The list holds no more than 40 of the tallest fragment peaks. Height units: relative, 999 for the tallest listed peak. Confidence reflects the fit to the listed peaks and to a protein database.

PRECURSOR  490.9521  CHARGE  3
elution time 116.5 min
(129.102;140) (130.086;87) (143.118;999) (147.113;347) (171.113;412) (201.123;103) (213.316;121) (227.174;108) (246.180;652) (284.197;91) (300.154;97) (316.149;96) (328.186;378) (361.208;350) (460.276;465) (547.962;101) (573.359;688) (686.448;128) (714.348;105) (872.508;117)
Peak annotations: 129.102 is y1-H2O, 130.086 is y1-NH3, 143.118 is a2, 147.113 is y1, 171.113 is b2, 201.123 is internal IS, 227.174 is internal IL, 246.180 is y2, 284.197 is b3, 300.154 is internal IDA, 316.149 is internal ISD, 328.186 is internal LVD, 361.208 is y3, 460.276 is y4, 573.359 is y5, 686.448 is y6, 872.508 is y8
Best candidate: AVISDIDAILVDVK 0.99
Mods: none | Molecular formula: C66H115N15O22 | Theoretical neutral mass: 1469.8341 Da | Precursor mass error: +0.2 ppm | From protein: DNA starvation/stationary phase protection protein (NMQ05_09340, A0ACD4B1F5) | Neutral mass: 1469.834 Da | Residues whose order the peaks leave open: A1-V2, S4-I6, D7-A8

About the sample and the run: The sample comes from Microbacterium sp. Sample details: strain: Viu2A. Protease: trypsin. The instrument in this experiment was Q Exactive HF.